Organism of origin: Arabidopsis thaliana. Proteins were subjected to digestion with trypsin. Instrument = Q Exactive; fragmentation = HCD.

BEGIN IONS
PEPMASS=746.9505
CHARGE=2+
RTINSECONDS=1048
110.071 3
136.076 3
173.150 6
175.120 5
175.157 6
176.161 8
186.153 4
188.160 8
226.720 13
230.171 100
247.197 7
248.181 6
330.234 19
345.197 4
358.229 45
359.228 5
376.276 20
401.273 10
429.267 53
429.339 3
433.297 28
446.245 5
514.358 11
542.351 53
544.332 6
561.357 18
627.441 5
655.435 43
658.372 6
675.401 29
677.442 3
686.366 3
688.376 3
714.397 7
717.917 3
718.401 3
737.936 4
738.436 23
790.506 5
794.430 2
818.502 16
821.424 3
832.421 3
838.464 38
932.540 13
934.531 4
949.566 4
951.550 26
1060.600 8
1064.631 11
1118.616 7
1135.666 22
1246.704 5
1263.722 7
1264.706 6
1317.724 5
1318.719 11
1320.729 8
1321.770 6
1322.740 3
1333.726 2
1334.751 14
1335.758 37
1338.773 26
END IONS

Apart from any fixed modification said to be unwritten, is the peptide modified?
Yes, it is modified: a TMT 6/10/11-plex tag on the N-terminus and a TMT 6/10/11-plex tag on K9.

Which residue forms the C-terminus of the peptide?
K, that is, lysine.

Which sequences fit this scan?
(+229.16)-QALLYNQGK(+229.16)
Est. probability: 90%

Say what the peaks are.
- 136.08: Y immonium
- 230.17: whole tag
- 330.23: a1
- 358.23: b1
- 359.23: b1 M+1
- 376.28: y1
- 401.27: a2
- 429.27: b2
- 433.30: y2
- 514.36: a3
- 542.35: b3
- 544.33: y3-NH3
- 561.36: y3
- 627.44: a4
- 655.44: b4
- 658.37: y4-NH3
- 675.40: y4
- 738.44: p-NH3++
- 790.51: a5
- 818.50: b5
- 838.46: y5
- 932.54: b6
- 951.55: y6
- 1060.60: b7
- 1064.63: y7
- 1135.67: y8

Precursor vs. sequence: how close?
The calculated m/z equals 746.9480; accordingly, the error equals +3.3 ppm.

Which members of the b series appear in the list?
b1, b2, b3, b4, b5, b6 and b7.

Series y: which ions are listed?
y1, y2, y3, y4, y5, y6, y7 and y8.

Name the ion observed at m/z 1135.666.
m/z 1135.666 is due to y8, that is, the last 8 residues (ALLYNQGK), charge 1+.